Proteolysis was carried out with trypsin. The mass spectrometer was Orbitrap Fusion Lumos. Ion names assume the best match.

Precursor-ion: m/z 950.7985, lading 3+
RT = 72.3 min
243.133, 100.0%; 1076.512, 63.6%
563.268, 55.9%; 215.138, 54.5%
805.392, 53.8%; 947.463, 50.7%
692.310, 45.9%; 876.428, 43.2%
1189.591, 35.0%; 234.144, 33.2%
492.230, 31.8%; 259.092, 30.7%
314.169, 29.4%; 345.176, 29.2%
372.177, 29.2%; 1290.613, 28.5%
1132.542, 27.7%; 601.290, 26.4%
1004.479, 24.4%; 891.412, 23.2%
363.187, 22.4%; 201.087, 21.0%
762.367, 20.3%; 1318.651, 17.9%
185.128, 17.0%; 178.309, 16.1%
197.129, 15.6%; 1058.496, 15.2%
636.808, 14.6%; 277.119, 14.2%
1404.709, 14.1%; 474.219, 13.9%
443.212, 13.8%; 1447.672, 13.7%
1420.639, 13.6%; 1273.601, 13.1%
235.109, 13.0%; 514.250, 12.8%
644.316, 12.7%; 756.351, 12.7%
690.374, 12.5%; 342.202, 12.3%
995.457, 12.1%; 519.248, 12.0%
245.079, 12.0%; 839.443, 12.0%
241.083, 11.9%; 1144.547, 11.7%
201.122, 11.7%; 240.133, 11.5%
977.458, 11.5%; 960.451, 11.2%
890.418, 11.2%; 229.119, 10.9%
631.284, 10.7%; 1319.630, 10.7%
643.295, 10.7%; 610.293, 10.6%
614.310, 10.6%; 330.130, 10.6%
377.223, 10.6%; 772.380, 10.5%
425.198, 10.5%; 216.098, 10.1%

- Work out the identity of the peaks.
  y2 (234.144); y3 (363.187); y4 (492.230); y5 (563.268); y6 (692.310); y7 (805.392); y8 (876.428); y9 (947.463); y10 (1076.512); y11 (1189.591); y12 (1318.651); y13 (1447.672); b2 (243.133); b4 (519.248); b6 (762.367); b7 (891.412); b8 (1004.479); b9 (1132.542); b10 2+ (610.293); b11 (1290.613); b20 2+ (1144.547); y3-H2O (345.176); y4-H2O (474.219); y10-H2O (1058.496); y14-NH3 2+ (772.380); b10-H2O 2+ (601.290); b11-NH3 (1273.601); b11-H2O 2+ (636.808); a2 (215.138); int(AL) (185.128); int(EA) (201.087); int(QS) (216.098); int(EE-H2O) (241.083); int(DE) (245.079); int(EE) (259.092); int(EF) (277.119); int(ALE) (314.169); int(EAE) (330.130); int(LEE) (372.177); int(ALEE) (443.212)

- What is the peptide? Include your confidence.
  LEFEKDELQSALEEIEAALEAEESK
Estimated confidence: 99%

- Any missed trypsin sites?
  1: after K5.

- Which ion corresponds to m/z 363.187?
  m/z 363.187 is identified as y3, representing the last 3 residues (ESK), charge 1+.

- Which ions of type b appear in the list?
  b2, b4, b6, b7, b8, b9, b10, b11 and b20.

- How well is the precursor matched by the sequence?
  Error in ppm: +1.1 (calculated m/z 950.7975).